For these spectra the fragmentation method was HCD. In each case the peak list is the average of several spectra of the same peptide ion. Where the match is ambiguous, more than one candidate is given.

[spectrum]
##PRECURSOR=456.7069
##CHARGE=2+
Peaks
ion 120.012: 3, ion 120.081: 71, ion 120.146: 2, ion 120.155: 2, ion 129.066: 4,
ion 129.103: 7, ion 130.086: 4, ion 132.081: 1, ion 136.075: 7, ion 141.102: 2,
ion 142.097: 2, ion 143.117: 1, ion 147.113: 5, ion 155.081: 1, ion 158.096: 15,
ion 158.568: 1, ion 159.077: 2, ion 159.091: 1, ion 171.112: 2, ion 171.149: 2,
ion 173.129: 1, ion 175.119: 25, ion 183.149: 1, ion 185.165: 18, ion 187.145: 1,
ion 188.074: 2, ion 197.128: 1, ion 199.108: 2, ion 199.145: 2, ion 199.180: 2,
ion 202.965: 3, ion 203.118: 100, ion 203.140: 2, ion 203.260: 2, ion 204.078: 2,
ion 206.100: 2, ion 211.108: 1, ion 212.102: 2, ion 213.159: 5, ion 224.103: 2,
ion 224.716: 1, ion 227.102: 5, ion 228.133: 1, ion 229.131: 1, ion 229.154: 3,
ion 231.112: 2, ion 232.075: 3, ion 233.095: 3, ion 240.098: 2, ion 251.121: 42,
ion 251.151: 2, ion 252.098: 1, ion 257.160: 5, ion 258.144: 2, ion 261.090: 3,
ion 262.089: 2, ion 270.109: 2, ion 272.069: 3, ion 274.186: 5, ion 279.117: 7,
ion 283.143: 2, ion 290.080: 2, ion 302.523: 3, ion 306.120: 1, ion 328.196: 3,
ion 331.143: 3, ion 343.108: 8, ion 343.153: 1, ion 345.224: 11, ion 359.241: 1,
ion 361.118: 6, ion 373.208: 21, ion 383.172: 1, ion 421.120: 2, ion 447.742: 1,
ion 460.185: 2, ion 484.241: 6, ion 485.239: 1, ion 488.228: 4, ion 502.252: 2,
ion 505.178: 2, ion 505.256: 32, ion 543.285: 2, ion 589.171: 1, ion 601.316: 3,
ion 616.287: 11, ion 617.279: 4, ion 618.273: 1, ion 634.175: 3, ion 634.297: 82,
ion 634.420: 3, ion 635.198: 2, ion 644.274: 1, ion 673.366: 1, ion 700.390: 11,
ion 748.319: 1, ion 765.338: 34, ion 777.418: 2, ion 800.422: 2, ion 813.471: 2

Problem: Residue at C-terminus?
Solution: R, arginine.

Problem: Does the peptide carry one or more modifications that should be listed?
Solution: Yes - carbamidomethylation on C4.

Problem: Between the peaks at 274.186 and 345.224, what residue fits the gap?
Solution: The spacing of 71.038 matches alanine (A), whose residue mass is 71.037.

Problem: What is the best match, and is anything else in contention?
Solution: FMEC(cam)AVR (confidence 0.99)

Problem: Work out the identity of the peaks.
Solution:
120.081: imm(F)
143.117: int(AV-CO)
171.112: int(AV)
175.119: y1
204.078: int(C(cam)A-CO)
232.075: int(C(cam)A)
233.095: int(ME-CO)
251.121: a2
257.160: y2-NH3
261.090: int(ME)
262.089: int(EC(cam)-CO)
272.069: int(EC(cam)-H2O)
274.186: y2
279.117: b2
290.080: int(EC(cam))
328.196: y3-NH3
331.143: int(C(cam)AV)
343.108: int(EC(cam)A-H2O)
345.224: y3
361.118: int(EC(cam)A)
383.172: y6^2
421.120: int(MEC(cam))
460.185: int(EC(cam)AV)
488.228: y4-NH3
505.256: y4
616.287: y5-H2O
617.279: y5-NH3
618.273: y5-NH3 13C
634.297: y5
748.319: y6-NH3
765.338: y6

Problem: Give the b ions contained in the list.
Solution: b2.